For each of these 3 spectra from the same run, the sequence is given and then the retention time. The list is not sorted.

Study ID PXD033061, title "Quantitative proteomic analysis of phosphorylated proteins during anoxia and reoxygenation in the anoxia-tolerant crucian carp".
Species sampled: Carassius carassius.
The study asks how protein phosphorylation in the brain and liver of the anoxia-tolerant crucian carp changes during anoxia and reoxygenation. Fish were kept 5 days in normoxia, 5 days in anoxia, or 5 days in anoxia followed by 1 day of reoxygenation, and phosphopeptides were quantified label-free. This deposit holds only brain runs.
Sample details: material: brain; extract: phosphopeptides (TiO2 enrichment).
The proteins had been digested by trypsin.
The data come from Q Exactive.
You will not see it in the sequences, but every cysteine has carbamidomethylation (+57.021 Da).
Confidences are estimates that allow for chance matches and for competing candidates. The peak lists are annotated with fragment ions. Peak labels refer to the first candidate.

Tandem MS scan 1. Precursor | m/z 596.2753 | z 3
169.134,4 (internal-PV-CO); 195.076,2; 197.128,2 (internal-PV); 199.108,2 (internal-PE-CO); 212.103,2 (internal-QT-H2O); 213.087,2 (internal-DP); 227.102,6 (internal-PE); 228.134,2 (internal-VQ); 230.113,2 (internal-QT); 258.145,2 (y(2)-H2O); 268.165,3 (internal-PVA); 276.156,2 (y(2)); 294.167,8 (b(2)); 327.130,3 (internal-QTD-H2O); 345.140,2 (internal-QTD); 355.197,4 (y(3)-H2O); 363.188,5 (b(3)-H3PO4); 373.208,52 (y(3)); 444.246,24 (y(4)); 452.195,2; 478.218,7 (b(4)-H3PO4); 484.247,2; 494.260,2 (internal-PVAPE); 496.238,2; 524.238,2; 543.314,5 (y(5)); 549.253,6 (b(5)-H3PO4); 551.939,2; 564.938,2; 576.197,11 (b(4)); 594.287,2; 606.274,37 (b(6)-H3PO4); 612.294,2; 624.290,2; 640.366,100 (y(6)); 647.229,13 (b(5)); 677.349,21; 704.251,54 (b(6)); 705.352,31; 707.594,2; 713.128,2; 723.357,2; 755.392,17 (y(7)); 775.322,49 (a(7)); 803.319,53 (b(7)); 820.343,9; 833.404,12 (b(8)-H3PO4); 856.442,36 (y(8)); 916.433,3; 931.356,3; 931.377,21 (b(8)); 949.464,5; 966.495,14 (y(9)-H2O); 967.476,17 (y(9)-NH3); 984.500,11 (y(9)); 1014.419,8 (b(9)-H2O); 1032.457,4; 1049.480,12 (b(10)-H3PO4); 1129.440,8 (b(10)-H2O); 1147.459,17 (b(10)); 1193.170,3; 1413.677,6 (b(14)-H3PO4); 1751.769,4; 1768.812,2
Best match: RHS[+79.9663]DAGVQTDPVAPEK (99%)
RT: 18.5 min

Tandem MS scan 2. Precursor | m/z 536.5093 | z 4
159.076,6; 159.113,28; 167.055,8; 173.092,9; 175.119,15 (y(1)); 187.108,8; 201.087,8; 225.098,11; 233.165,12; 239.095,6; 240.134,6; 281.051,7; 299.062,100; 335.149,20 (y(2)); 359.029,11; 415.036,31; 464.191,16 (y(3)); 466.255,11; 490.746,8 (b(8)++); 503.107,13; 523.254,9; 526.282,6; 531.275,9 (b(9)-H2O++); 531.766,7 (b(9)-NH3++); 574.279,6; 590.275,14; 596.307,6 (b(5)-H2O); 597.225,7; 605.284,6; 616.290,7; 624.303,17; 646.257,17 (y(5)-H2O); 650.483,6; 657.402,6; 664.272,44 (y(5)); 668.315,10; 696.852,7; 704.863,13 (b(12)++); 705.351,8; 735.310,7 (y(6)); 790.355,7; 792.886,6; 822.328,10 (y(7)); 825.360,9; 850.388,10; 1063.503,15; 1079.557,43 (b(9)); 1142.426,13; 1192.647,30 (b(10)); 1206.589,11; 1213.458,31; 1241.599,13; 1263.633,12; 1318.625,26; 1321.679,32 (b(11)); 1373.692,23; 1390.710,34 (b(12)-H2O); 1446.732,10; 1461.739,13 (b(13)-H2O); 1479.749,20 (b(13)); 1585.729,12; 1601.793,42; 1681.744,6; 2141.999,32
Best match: KKNNEHQTVLESAEAECR (99%)
RT: 17.7 min

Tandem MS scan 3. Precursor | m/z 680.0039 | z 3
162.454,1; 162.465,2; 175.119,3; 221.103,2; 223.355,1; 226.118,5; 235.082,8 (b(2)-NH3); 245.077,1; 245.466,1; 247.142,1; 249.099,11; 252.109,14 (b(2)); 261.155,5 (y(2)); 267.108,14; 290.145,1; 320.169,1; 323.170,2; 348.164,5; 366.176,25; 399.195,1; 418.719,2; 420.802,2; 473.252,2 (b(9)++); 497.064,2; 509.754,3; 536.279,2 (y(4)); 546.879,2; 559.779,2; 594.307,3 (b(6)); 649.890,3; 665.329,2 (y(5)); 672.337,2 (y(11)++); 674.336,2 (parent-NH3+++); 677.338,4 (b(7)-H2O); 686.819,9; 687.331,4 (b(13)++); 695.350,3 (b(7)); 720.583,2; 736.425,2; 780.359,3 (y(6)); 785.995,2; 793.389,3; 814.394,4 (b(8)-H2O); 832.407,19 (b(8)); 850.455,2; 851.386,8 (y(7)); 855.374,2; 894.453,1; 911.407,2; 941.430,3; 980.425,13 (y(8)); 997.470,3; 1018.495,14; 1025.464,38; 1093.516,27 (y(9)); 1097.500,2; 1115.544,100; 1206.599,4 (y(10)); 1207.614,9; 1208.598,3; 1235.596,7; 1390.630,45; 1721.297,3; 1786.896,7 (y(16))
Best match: NHSAALTHLLEADEQFNK (99%)
RT: 72.7 min